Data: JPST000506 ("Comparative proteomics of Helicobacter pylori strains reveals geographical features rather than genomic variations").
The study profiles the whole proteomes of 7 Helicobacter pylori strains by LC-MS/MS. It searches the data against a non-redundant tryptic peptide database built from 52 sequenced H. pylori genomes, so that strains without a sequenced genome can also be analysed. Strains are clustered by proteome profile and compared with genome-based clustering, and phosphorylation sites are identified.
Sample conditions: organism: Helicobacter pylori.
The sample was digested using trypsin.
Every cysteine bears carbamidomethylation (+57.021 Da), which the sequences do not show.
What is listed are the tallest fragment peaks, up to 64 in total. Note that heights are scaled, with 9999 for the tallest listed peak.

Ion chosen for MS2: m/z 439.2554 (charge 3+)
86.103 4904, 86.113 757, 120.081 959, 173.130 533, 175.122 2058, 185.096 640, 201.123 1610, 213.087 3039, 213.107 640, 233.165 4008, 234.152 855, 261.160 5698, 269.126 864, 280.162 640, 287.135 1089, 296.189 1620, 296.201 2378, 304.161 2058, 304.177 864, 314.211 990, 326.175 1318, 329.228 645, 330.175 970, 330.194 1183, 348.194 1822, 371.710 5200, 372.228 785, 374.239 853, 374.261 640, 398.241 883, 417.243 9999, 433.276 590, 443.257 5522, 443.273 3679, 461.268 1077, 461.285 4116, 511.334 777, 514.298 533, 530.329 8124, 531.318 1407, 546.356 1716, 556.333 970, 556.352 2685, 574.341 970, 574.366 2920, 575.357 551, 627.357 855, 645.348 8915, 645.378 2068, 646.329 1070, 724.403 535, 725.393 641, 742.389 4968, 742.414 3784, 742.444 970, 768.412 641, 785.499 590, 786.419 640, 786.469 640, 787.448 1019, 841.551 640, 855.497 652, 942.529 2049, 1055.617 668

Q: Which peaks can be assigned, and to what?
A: 175.122 is y1 | 304.161 is y2 | 417.243 is y3 | 530.329 is y4 | 645.348 is y5 | 742.414 is y6 | 371.710 is y6++ | 855.497 is y7 | 942.529 is y8 | 1055.617 is y9 | 261.160 is b2 | 374.239 is b3 | 461.268 is b4 | 574.366 is b5 | 287.135 is y2-NH3 | 627.357 is y5-H2O | 724.403 is y6-H2O | 725.393 is y6-NH3 | 443.273 is b4-H2O | 556.352 is b5-H2O | 233.165 is a2 | 173.130 is int. IS-CO | 201.123 is int. IS | 213.087 is int. PD | 314.211 is int. ISL | 326.175 is int. LPD | 348.194 is int. FIS | 120.081 is immonium F

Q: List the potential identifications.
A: IFISLPDLLER (0.99)